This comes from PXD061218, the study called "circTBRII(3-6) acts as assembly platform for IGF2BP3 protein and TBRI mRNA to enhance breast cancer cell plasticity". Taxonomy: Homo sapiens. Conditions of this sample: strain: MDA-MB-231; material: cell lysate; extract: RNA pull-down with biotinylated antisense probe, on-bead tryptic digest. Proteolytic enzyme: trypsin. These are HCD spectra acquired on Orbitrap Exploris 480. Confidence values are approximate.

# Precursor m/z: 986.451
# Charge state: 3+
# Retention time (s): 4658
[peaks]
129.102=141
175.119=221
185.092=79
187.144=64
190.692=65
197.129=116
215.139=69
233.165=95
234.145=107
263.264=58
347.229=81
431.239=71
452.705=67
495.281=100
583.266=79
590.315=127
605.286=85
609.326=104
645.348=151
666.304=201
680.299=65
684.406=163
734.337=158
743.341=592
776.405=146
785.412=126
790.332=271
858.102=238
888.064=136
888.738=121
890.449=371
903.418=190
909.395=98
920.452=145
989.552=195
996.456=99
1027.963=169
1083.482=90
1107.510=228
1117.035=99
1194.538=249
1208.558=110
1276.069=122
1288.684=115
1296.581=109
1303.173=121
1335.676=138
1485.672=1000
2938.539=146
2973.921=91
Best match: LTQGM(ox)DIQWM(ox)HVPGHSGFIGNEEADR, probability 90%
Modifications: oxidation on M5 and oxidation on M10 | Chemical formula: C126H189N37O42S2 | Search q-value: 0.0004 | Stretches of unproven order: L1-T2, Q3-Q8, W9-V12, P13-G14, G17-F18, G20-D25
Matched peaks: 175.119 is y(1), 187.144 is a(2), 197.129 is b(2)-H2O, 215.139 is b(2), 583.266 is int(PGHSGF), 666.304 is y(12)²⁺, 734.337 is y(14)-H2O²⁺, 743.341 is y(14)²⁺, 790.332 is y(7), 903.418 is b(8), 1027.963 is b(18)²⁺, 1083.482 is y(19)-NH3²⁺, 1107.510 is y(10), 1194.538 is y(11), 1485.672 is y(14)